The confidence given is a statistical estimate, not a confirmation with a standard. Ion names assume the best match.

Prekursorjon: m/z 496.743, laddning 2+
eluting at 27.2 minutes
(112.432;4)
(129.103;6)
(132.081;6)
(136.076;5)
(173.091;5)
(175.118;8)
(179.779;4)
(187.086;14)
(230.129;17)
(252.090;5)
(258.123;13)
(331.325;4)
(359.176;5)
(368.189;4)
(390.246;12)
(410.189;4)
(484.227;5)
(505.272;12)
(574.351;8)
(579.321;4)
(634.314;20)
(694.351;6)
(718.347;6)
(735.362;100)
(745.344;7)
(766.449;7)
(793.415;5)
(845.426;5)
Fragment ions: 175.118 is y_1, 390.246 is y_3, 505.272 is y_4, 634.314 is y_5, 735.362 is y_6, 368.189 is y_6++, 258.123 is b_2, 230.129 is a_2
Possible peptides:
1. AWTEDSKR - 0.99
Mods: none
Elemental formula: C42H65N13O15
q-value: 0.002
Neutral mass: 991.471 Da
Cleavage: one end was not made by the enzyme
Residues whose order the peaks leave open: A1-W2, S6-K7

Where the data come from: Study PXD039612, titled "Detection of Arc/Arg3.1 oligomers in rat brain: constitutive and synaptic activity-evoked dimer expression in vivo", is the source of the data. The sample comes from Rattus norvegicus. The study asks whether Arc/Arg3.1 forms oligomers in mammalian brain, using in situ crosslinking, Arc immunoprecipitation and SDS-PAGE. Gel bands matching Arc monomer, dimer or oligomer sizes were excised and analysed by LC-MS/MS to confirm Arc in them. Dentate gyrus tissue after LTP induction in rats was compared with contralateral control tissue by immunoblotting. Cleavage enzyme: trypsin. Instrument used: Orbitrap Exploris 480. Fragmentation used: HCD.